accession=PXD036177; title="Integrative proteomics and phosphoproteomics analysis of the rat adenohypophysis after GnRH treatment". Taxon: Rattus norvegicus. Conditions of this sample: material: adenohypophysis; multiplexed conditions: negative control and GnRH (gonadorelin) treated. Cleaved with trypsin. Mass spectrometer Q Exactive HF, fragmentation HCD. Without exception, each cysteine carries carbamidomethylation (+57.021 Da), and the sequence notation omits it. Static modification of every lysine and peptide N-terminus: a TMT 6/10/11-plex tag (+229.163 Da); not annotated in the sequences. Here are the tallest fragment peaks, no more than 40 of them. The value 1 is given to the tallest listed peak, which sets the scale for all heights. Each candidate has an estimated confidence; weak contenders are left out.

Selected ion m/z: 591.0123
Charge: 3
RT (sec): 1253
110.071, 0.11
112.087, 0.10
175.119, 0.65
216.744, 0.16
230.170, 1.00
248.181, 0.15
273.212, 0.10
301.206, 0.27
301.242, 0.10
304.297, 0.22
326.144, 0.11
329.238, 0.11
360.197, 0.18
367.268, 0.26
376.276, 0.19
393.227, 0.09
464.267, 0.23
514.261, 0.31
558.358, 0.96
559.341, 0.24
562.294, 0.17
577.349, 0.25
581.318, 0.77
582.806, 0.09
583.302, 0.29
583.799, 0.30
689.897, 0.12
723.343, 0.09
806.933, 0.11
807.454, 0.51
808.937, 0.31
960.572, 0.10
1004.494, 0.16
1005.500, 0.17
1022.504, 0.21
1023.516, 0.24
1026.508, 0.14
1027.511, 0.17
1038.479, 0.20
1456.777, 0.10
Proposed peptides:
1. YNSETVDKK 90%
Mods: only the fixed ones
Formula: C70[13C]12H134N15[15N]3O24
Mass error: +1.1 ppm
Matched intensity: 20%
Source protein: Nardilysin (Nrdc, P47245)
Protein positions: 997-1005
Protein's organism: Rattus norvegicus
Precursor neutral mass: 1770.015 Da
Order not shown by the fragments: N2-E4, T5-D7
Interpreted peaks:
y(1)	376.28
y(2)^2	367.27
y(8)^2	689.90
b(1)	393.23
b(4)	723.34
b(7)	1038.48
cleaved tag	230.17